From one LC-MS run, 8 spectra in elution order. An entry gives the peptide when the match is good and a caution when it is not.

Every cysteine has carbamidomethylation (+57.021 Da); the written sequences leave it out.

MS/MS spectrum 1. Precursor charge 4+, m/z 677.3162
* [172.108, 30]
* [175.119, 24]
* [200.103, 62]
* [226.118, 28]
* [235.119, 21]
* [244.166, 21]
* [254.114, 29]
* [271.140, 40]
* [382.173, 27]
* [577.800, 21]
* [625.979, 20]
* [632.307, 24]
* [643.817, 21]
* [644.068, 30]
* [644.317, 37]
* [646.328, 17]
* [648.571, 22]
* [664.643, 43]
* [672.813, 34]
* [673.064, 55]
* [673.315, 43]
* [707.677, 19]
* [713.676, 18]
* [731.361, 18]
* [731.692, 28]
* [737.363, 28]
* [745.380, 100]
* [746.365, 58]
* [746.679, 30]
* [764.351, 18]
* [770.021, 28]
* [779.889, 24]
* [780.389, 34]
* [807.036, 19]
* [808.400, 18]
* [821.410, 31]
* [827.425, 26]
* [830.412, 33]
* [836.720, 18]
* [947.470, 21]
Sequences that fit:
  QAAQATGSPHTS[Phospho]PTHGGGRPMPMPVR (0.90)
Elemental formula: C109H177N38O37PS2
Matched intensity: 58%
Cleavages seen: 9 of 25
Identified fragments:
175.12: y1
827.43: y7
577.80: y11++
646.33: y12++
745.38: y14++
664.64: y18+++
770.02: y22+++
200.10: b2
271.14: b3
779.89: y15-H3PO4++
830.41: y16-H3PO4++
947.47: y18-H3PO4++
254.11: b3-NH3
382.17: b4-NH3
172.11: a2
672.81: precursor-H2O++++
673.06: precursor-NH3++++
235.12: PH internal
673.32: precursor-NH3++++ isotope
780.39: y15-H3PO4++ isotope

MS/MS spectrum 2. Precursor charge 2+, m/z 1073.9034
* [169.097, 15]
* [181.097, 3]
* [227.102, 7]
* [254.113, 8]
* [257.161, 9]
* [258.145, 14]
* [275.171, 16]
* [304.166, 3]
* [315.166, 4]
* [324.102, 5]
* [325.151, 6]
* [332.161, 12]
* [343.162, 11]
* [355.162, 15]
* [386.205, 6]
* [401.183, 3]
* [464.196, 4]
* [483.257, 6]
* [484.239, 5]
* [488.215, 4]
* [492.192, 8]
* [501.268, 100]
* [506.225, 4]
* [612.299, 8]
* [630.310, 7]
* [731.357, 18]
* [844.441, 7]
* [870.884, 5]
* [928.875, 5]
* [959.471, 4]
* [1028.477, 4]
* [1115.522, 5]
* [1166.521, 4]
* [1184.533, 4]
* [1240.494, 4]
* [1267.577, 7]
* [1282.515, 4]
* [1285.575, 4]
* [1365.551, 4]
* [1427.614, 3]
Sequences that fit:
  SSPAYCTS[Phospho]SS[Phospho]DITEPEQK (0.50)
  SSPAYCTS[Phospho]S[Phospho]SDITEPEQK (0.30)
  SSPAYCT[Phospho]SSS[Phospho]DITEPEQK (0.10)
Identified fragments, assuming the first:
275.17: y2
501.27: y4
630.31: y5
731.36: y6
844.44: y7
959.47: y8
343.16: b4
506.23: b5
257.16: y2-H2O
258.15: y2-NH3
386.21: y3-H2O
483.26: y4-H2O
484.24: y4-NH3
612.30: y5-H2O
1115.52: y10-H3PO4
1282.52: y11-H3PO4
254.11: b3-H2O
325.15: b4-H2O
488.22: b5-H2O
315.17: a4
169.10: PA internal
227.10: EP internal
324.10: YC internal
332.16: PAY internal
355.16: PEQ internal
492.19: PAYC internal

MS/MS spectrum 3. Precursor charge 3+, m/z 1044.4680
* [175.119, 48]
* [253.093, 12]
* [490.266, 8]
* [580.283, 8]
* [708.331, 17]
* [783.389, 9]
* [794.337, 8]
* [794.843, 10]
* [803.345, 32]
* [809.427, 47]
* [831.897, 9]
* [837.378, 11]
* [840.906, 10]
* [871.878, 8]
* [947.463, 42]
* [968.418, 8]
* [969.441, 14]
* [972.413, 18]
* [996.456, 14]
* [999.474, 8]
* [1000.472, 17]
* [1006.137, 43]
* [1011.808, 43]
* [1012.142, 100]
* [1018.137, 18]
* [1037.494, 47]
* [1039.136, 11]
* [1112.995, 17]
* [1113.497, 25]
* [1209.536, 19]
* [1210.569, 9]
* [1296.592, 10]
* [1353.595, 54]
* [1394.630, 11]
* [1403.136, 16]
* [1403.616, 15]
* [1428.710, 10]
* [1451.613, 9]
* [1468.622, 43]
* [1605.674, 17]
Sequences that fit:
  KTPEGRAS[Phospho]PALGSGHHDGSGDSLEMSSLDR (0.60)
  KT[Phospho]PEGRASPALGSGHHDGSGDSLEMSSLDR (0.30)
Identified fragments, assuming the first:
175.12: y1
490.27: y4
708.33: y6
837.38: y7
1037.49: y9
1209.54: y11
1296.59: y12
1353.60: y13
1468.62: y14
1605.67: y15
803.35: y15++
871.88: y16++
972.41: y19++
1113.00: y22++
1451.61: y28++
794.34: y15-H2O++
794.84: y15-NH3++
809.43: b8-H3PO4
1428.71: b15-H3PO4
783.39: b16-H3PO4++
840.91: b17-H3PO4++
1011.81: precursor-H3PO4+++
253.09: HD internal
1012.14: precursor-H3PO4+++ isotope
1113.50: y22++ isotope

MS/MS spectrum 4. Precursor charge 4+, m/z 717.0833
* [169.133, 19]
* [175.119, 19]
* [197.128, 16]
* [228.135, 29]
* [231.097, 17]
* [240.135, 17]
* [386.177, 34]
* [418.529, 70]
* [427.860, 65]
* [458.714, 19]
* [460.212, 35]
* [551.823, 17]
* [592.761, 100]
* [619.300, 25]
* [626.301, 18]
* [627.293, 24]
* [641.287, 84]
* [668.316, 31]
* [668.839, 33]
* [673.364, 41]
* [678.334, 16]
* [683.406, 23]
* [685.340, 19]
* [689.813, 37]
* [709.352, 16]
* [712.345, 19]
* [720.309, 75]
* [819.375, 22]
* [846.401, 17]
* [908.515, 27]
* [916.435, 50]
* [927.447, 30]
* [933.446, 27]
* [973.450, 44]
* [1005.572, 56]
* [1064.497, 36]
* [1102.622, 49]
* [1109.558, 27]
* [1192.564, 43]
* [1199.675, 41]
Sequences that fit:
  LTVENS[Phospho]PKQETGITEGQGPVGEEEEK (0.25)
  LT[Phospho]VENSPKQETGITEGQGPVGEEEEK (0.20)
  LTVENSPKQET[Phospho]GITEGQGPVGEEEEK (0.10)
  LTVENSPKQETGIT[Phospho]EGQGPVGEEEEK (0.10)
  something unlisted (0.35)
Identified fragments, assuming the first:
720.31: y6
819.38: y7
916.44: y8
458.71: y8++
973.45: y9
197.13: b2-H2O
1064.50: b20-H2O++

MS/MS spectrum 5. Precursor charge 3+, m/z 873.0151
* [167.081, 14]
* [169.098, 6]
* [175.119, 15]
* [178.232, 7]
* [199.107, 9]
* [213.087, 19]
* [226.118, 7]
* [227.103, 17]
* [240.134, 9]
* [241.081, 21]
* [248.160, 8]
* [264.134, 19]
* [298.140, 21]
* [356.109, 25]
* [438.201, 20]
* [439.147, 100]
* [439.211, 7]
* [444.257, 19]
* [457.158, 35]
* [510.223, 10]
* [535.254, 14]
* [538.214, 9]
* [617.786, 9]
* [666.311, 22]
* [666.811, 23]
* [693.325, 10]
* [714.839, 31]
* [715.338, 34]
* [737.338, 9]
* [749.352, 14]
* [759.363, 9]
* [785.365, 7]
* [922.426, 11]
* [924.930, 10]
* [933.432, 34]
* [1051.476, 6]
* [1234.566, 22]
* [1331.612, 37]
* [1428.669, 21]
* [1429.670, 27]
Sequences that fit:
  [Acetyl]-S[Phospho]EDTVPEAAS[Phospho]PPPSQGQHYFDR (0.98)
Elemental formula: C106H155N29O45P2
Matched intensity: 59%
Cleavages seen: 6 of 21
Identified fragments:
175.12: y1
737.34: y5
922.43: y7
1234.57: y10
617.79: y10++
1331.61: y11
666.31: y11++
1428.67: y12
714.84: y12++
749.35: y13-H3PO4++
933.43: y17-H3PO4++
241.08: b2-H3PO4
356.11: b3-H3PO4
457.16: b4-H3PO4
199.11: PE-CO internal
227.10: PE internal
298.14: PEA internal
666.81: y11++ isotope
715.34: y12++ isotope
1429.67: y12 isotope

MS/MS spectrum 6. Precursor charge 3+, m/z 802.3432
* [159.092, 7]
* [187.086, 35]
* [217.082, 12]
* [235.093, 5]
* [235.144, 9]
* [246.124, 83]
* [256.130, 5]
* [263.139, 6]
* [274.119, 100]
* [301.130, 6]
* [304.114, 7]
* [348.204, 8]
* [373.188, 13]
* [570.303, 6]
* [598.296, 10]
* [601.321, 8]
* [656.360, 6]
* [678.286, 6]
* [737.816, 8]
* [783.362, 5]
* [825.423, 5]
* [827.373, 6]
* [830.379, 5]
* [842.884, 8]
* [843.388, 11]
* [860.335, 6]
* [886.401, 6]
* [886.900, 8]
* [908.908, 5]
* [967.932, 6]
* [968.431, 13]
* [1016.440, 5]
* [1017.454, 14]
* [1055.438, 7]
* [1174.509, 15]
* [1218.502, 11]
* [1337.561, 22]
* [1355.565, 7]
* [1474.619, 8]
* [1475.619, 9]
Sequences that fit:
  SWVYSPLHYSARPAS[Phospho]DGESDT (0.70)
  SWVYSPLHYS[Phospho]ARPASDGESDT (0.25)
Identified fragments, assuming the first:
235.09: y2
678.29: y18+++
274.12: b2
373.19: b3
217.08: y2-H2O
304.11: y3-H2O
860.34: y9-H3PO4
1016.44: y10-H3PO4
1174.51: y12-H3PO4
1337.56: y13-H3PO4
1474.62: y14-H3PO4
737.82: y14-H3PO4++
842.88: y16-H3PO4++
886.40: y17-H3PO4++
967.93: y18-H3PO4++
1017.45: y19-H3PO4++
246.12: a2
235.14: VY-CO internal
263.14: VY internal
301.13: HY internal
348.20: PLH internal
598.30: PLHYS internal
159.09: Imm-W
843.39: y16-H3PO4++ isotope
886.90: y17-H3PO4++ isotope
968.43: y18-H3PO4++ isotope
1475.62: y14-H3PO4 isotope

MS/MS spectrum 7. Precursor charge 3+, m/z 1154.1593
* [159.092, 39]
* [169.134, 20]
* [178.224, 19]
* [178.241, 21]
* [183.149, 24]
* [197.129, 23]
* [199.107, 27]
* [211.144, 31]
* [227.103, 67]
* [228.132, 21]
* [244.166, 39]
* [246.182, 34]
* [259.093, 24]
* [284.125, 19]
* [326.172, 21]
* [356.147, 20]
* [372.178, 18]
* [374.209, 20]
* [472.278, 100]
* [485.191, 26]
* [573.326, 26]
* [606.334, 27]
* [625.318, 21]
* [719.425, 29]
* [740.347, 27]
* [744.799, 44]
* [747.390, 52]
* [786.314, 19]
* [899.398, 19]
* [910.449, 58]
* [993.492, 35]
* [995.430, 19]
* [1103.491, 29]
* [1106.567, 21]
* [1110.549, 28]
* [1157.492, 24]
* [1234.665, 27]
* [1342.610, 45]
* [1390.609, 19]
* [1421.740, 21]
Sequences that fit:
  IGFPETAEEELEEIAS[Phospho]ENSDS[Phospho]IYSSTPEVK (0.20)
  IGFPETAEEELEEIASENS[Phospho]DS[Phospho]IYSSTPEVK (0.20)
  IGFPETAEEELEEIAS[Phospho]ENS[Phospho]DSIYSSTPEVK (0.20)
  something unlisted (0.40)
Identified fragments, assuming the first:
246.18: y2
472.28: y4
573.33: y5
747.39: y7
910.45: y8
1103.49: b10
228.13: y4-NH3++
326.17: PEV internal
372.18: EEL internal

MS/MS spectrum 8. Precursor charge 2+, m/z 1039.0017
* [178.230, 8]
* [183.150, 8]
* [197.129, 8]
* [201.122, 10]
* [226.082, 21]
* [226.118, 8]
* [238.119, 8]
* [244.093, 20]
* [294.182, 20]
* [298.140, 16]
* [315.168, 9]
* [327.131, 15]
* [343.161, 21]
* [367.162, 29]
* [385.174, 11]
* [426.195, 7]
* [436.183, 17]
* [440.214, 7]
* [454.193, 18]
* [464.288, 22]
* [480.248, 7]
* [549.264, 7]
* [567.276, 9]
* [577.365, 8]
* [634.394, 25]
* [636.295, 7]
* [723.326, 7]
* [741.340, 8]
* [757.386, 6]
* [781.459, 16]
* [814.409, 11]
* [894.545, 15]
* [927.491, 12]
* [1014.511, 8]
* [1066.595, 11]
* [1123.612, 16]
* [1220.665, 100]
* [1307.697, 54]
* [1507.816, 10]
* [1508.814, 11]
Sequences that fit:
  SSS[Phospho]VESLSPGGDLFGLGIFK (0.50)
  S[Phospho]SSVESLSPGGDLFGLGIFK (0.25)
  SS[Phospho]SVESLSPGGDLFGLGIFK (0.25)
Identified fragments, assuming the first:
294.18: y2
464.29: y4
577.37: y5
634.39: y6
781.46: y7
894.55: y8
1066.60: y10
1123.61: y11
1220.67: y12
1307.70: y13
1507.82: y15
244.09: b3-H3PO4
343.16: b4-H3PO4
201.12: SL internal
327.13: PGGD internal
440.21: PGGDL internal
1508.81: y15 isotope

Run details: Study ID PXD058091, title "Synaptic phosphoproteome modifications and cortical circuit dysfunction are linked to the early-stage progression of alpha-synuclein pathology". Material from Mus musculus was analysed. Sample details: strain: C57; material: sensorimotor cortex homogenate; treatment: monomeric alpha-synuclein (control); time: 3 months post-injection; extract: phosphopeptide enrichment (PolyMAC). Protein digestion was performed with trypsin. Precursors were fragmented using HCD; instrument: Orbitrap Fusion Lumos.